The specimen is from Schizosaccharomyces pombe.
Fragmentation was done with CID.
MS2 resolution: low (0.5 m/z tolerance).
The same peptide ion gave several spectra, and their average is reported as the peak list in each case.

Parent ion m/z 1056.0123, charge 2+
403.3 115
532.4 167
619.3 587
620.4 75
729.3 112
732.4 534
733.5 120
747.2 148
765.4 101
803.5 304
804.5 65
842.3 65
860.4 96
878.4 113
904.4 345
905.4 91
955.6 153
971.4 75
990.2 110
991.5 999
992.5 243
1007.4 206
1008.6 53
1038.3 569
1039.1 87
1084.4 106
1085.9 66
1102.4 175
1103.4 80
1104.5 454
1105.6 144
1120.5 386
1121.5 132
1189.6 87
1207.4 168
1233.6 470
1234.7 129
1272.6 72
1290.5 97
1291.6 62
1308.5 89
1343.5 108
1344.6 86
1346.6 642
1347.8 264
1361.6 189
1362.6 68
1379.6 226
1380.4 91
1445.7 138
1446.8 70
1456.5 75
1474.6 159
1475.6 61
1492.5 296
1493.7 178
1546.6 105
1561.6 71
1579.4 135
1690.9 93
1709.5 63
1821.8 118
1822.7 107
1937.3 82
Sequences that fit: {"DSM[+15.9949]QSTVLEISTALSEIDR": 0.99}
PTMs: oxidation on M3 | Molecular formula: C86H147N23O36S | Theoretical neutral mass: 2110.0100 Da | Explained intensity: 73% | Protein: Uncharacterized membrane protein C17A5.08 (SPAC17A5.08, O13770) | Protein's organism: Schizosaccharomyces pombe
Explained peaks: 403.3 (y3), 532.4 (y4), 619.3 (y5), 620.4 (y5 isotope), 732.4 (y6), 733.5 (y6 isotope), 747.2 (b7-H2O), 803.5 (y7), 804.5 (y7 isotope), 860.4 (b8-H2O), 878.4 (b8), 904.4 (y8), 905.4 (y8 isotope), 991.5 (y9), 992.5 (y9 isotope), 1007.4 (b9), 1008.6 (b9 isotope), 1102.4 (b10-H2O), 1103.4 (b10-H2O isotope), 1104.5 (y10), 1105.6 (y10 isotope), 1120.5 (b10), 1121.5 (b10 isotope), 1189.6 (b11-H2O), 1207.4 (b11), 1233.6 (y11), 1234.7 (y11 isotope), 1290.5 (b12-H2O), 1308.5 (b12), 1346.6 (y12), 1361.6 (b13-H2O), 1379.6 (b13), 1380.4 (b13 isotope), 1445.7 (y13), 1446.8 (y13 isotope), 1474.6 (b14-H2O), 1561.6 (b15-H2O), 1821.8 (b17), 1822.7 (b17 isotope)